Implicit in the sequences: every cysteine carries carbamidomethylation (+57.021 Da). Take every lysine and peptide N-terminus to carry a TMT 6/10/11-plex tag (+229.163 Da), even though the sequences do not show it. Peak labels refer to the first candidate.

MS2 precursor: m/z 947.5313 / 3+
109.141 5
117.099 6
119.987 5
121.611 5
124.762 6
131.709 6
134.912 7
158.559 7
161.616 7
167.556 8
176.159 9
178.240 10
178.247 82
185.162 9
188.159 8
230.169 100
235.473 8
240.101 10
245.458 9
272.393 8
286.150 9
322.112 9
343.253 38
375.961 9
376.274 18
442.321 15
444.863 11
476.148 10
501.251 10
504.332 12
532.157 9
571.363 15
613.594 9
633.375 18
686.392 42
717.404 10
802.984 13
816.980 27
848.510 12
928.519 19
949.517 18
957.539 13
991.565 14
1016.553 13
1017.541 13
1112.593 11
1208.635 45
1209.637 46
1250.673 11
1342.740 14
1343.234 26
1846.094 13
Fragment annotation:
- cleaved tag, 230.169
- b1, 343.253
- y1, 376.274
- b2, 442.321
- y2, 504.332
- b3, 571.363
- y3, 633.375
- b4, 686.392
- b10++, 816.980
- b6, 928.519
- y8, 1208.635
- y8 M+1, 1209.637
Possible sequences: {"LVEDLESFLKPYSVEEQK": "secure, 99%"}
PTMs: only the fixed ones
Explained intensity: 45%
Neutral mass: 2839.572 Da

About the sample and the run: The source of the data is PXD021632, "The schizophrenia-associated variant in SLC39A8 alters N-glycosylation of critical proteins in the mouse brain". Experimental condition: organism: Mus musculus; material: cerebral cortex; time: adult; extract: N-glycopeptides (HILIC and multi-lectin enrichment, PNGase F deglycosylated); fraction: 11. The digestion used trypsin. These are HCD spectra acquired on Orbitrap Fusion Lumos.